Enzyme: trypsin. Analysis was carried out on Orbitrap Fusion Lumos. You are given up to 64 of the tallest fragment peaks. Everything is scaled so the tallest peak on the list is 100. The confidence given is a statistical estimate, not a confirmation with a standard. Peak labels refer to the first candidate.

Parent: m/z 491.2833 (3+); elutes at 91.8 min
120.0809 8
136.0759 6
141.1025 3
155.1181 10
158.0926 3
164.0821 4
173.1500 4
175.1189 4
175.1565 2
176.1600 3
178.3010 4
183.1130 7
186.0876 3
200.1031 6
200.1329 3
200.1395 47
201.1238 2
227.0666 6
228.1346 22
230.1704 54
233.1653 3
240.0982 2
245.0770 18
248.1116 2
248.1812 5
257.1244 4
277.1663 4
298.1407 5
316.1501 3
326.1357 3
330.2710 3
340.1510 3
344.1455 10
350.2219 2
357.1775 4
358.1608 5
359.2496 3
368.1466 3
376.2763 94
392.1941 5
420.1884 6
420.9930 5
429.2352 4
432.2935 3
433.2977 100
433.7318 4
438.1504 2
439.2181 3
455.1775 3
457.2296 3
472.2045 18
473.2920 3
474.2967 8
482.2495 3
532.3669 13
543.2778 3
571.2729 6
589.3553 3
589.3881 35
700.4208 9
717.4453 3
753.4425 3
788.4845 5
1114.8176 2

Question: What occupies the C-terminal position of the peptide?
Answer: Residue: lysine (K).

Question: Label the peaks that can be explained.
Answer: 376.2763 y1 +K[TMT6plex], 433.2977 y2 +G, 532.3669 y3 +V, 589.3881 y4 +G, 717.4453 y5 +Q, 788.4845 y6 +A, 228.1346 b2 +NI, 357.1775 b3 +E, 472.2045 b4 +D, 571.2729 b5 +V, 359.2496 y1-NH3, 700.4208 y5-NH3, 340.1510 b3-NH3, 455.1775 b4-NH3, 200.1395 a2, 543.2778 a5, 158.0926 QG-CO internal, 186.0876 QG internal, 200.1031 AQ internal, 227.0666 ED-H2O internal, 245.0770 ED internal, 257.1244 AQG internal, 326.1357 EDV-H2O internal, 344.1455 EDV internal, 358.1608 IED internal, 457.2296 IEDV internal, 230.1704 tag ion

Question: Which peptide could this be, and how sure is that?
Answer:
1. NIEDVIAQGVGK[TMT6plex], probability 99%